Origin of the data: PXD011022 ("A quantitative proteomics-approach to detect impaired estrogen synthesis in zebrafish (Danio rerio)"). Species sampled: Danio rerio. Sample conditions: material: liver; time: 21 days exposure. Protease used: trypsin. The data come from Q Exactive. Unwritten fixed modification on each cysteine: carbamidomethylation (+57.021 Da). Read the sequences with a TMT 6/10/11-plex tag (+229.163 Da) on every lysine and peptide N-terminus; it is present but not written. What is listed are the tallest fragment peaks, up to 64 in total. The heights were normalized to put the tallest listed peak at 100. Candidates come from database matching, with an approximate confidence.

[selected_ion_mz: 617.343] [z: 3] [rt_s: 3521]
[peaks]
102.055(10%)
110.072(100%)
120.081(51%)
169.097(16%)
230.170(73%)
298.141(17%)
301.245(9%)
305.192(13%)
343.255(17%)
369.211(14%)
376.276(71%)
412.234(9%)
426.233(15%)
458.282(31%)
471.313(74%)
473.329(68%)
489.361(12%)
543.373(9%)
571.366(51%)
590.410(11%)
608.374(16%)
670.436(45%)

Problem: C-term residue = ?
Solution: Lysine (K)

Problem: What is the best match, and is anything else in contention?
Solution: LQHENFFDTLK (near certain, 99%)

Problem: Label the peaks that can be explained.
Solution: y1 = 376.276; y2 = 489.361; y3 = 590.410; b1 = 343.255; b2 = 471.313; b3 = 608.374; b4 2+ = 369.211; b5 2+ = 426.233; imm. E = 102.055; imm. H = 110.072; imm. F = 120.081; cleaved tag = 230.170